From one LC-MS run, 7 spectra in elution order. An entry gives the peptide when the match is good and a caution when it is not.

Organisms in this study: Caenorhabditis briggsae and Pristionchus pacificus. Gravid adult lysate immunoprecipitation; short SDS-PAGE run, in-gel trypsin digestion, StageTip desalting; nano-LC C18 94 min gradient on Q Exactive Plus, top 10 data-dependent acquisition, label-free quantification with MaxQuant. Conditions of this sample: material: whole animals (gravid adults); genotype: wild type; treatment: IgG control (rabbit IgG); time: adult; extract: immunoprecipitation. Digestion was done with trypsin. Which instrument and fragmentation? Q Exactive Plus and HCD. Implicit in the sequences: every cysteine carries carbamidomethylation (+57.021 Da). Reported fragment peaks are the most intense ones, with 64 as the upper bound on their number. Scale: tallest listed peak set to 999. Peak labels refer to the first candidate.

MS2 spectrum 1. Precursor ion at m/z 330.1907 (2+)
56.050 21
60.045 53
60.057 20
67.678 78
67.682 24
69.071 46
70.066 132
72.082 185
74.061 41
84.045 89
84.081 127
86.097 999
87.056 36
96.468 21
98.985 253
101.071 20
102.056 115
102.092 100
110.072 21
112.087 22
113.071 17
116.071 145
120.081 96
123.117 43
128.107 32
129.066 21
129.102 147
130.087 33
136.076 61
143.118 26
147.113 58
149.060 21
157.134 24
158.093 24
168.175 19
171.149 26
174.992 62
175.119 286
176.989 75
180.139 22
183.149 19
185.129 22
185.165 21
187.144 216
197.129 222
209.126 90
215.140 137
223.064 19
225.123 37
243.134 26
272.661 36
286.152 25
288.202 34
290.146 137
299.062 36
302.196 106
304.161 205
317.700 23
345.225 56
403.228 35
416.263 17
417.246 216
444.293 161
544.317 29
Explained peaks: -
Shortlist: unknown

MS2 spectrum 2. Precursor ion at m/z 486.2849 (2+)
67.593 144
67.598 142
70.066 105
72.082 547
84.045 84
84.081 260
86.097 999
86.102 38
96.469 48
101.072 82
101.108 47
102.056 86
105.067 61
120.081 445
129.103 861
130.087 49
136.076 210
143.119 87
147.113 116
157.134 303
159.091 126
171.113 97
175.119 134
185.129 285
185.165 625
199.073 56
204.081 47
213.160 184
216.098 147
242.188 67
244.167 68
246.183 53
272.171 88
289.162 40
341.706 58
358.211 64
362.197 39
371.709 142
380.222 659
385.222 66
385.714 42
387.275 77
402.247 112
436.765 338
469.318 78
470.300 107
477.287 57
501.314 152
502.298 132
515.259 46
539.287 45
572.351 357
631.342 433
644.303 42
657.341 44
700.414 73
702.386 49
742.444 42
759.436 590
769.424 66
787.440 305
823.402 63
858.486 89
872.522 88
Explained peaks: immonium V (72.082), immonium Q-NH3 (84.045), immonium L/I (86.097), immonium Q (101.072), a2 (157.134), y1 (175.119), b2 (185.129), a3 (244.167), y2 (289.162), y3-NH3 (385.222), y7-NH3 2+ (385.714), y3 (402.247), precursor-H2O 2+ (477.287), y4 (501.314), y5 (572.351), y6 (700.414), y7-H2O (769.424), y7 (787.440), y8 (858.486)
Shortlist:
* LASQAVLNR (very strong, 99%)
Modified residues: none
Intensity explained: 35%
Organism: Pristionchus pacificus
Another precursor seems to contribute: VLKEDVLR (2+, m/z 486.30): b2 (213.160), y3 (387.275), b4 (470.300), y4 (502.298), y5 (631.342), y6 (759.436), y7 (872.522)

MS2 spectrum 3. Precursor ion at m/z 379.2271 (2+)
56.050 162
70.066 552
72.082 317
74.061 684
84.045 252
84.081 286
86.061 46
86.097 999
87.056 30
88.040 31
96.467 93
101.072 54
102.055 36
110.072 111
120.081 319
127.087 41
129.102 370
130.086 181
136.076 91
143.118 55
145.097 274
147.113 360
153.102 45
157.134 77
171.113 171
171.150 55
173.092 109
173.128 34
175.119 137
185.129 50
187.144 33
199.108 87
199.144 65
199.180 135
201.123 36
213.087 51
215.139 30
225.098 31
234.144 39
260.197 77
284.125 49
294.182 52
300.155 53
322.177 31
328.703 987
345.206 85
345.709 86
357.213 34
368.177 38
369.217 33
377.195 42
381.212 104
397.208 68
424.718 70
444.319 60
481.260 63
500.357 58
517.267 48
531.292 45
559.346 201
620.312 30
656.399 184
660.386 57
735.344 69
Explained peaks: immonium P (70.066), a1 (74.061), immonium K-NH3 (84.081), immonium L/I (86.097), immonium D (88.040), y1-H2O (129.102), y1-NH3 (130.086), y1 (147.113), internal AL-CO (157.134), a2 (171.113), internal AL (185.129), b2 (199.108), internal PD (213.087), y2 (260.197), internal PDA (284.125), internal DAL (300.155), y6 2+ (328.703), internal PDAL (397.208), y4 (444.319), y5 (559.346), y6 (656.399)
Shortlist:
* TPDALLK (moderate, 75%)

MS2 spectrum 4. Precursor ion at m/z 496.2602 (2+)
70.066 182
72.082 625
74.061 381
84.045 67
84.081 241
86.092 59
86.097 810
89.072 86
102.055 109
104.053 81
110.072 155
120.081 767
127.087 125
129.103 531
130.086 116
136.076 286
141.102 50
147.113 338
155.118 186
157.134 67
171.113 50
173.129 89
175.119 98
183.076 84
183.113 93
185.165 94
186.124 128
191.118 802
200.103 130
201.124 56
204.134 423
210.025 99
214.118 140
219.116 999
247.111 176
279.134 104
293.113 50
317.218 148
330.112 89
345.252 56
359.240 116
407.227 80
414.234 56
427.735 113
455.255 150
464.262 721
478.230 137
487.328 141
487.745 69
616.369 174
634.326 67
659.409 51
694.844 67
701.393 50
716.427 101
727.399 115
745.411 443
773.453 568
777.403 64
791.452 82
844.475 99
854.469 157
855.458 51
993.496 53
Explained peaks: immonium V (72.082), immonium E-H2O (84.045), immonium K-NH3 (84.081), immonium L/I (86.097), immonium E (102.055), immonium M (104.053), y1-H2O (129.103), y1-NH3 (130.086), y1 (147.113), b2-CH4SO (183.113), y2-H2O (186.124), y2 (204.134), a2 (219.116), b2 (247.111), y3 (317.218), y8-NH3 2+ (414.234), precursor-CH4SO 2+ (464.262), y5 (487.328), precursor-NH3 2+ (487.745), y6 (616.369), y7-H2O (727.399), y7 (745.411), y8 (844.475)
Shortlist:
* M(ox)VEEGLLGK (very strong, 99%)
Modified residues: oxidation on M1
Intensity explained: 52%
Organism: Pristionchus pacificus

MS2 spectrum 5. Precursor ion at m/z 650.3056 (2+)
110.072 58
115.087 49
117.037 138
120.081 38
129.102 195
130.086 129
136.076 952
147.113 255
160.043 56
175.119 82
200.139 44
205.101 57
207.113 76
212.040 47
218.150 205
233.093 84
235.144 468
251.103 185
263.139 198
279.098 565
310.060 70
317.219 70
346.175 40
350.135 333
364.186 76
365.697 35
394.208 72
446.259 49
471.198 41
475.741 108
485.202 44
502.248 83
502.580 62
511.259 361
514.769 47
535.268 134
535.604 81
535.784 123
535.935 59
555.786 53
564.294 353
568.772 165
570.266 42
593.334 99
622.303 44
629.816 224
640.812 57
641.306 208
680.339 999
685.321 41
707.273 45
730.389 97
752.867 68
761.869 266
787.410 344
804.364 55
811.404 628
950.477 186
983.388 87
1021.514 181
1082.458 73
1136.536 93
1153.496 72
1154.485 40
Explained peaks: y1-H2O (129.102), y1-NH3 (130.086), immonium Y (136.076), y1 (147.113), y2-H2O (200.139), y2 (218.150), a2 (251.103), b2 (279.098), b3 (350.135), y8 2+ (475.741), y9 2+ (511.259), y10 2+ (568.772), y8 (950.477), y9 (1021.514), b9 (1082.458), y10 (1136.536), b10 (1153.496)
Shortlist:
* YDASM(ox)QVDRAK (very weak, 30%)

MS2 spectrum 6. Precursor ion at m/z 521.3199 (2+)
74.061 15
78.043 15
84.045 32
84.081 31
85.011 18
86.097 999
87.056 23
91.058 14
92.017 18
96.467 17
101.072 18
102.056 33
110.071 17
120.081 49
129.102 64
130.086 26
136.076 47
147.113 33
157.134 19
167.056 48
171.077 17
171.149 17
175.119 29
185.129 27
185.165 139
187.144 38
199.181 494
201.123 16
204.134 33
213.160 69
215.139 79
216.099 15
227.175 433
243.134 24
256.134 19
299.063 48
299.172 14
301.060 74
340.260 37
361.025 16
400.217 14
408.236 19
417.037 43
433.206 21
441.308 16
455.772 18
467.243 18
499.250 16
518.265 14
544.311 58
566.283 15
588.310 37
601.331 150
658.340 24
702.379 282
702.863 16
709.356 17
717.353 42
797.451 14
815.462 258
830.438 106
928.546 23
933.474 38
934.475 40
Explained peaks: immonium T (74.061), immonium K-NH3 (84.081), immonium L/I (86.097), y1-H2O (129.102), y1-NH3 (130.086), y1 (147.113), internal IT-CO (187.144), a2 (199.181), y2 (204.134), internal IT (215.139), b2 (227.175), b3 (340.260), y9 2+ (408.236), b4 (441.308), y10-H2O 2+ (455.772), y6 (544.311), y7 (601.331), y8 (702.379), y9-H2O (797.451), y9 (815.462), y10 (928.546)
Shortlist:
* LLITGPSGVGK (strong, 95%)
Modified residues: none
Intensity explained: 70%

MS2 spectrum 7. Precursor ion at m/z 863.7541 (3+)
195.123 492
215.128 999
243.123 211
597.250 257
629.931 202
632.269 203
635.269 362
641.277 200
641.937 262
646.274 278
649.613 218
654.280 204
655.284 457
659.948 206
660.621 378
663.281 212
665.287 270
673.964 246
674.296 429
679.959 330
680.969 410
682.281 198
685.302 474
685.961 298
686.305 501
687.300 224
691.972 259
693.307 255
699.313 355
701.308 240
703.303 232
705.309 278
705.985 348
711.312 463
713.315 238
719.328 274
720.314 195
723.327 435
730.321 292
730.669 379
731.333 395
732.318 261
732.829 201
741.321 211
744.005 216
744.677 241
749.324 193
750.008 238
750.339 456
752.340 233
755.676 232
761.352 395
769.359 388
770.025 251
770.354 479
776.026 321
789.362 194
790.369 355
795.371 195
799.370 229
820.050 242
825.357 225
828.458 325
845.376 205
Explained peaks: -
Shortlist: none found